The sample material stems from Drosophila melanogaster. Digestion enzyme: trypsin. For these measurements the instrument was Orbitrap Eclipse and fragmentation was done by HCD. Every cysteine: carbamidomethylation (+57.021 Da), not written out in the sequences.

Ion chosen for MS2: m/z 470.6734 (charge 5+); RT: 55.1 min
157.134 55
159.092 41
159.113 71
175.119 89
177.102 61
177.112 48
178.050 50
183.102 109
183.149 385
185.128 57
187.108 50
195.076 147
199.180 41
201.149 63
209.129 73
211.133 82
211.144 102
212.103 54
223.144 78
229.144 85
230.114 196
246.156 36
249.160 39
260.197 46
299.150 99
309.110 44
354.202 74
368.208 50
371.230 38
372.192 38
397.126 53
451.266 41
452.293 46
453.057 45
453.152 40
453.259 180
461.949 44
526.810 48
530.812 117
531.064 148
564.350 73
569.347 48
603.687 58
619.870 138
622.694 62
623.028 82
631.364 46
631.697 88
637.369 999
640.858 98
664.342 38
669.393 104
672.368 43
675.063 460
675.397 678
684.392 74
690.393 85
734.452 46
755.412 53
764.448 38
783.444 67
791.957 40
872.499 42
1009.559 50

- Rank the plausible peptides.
  TQPITARTLETLIRLSTAHAR
How sure: 0.99

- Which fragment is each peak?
  y(17)+++ = 637.369, y(18)+++ isotope = 675.397, y(18)+++ = 675.063, int PI-CO = 183.149, b(2) = 230.114, y(11)++ = 619.870, int PI = 211.144, y(1) = 175.119, y(12)++ = 684.392, y(16)+++ = 603.687, b(2)-H2O = 212.103, y(7) = 755.412, y(10)++ = 569.347, y(2) = 246.156

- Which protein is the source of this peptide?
  DNA replication licensing factor Mcm3 (Mcm3, Q9XYU1), residues 604 to 624.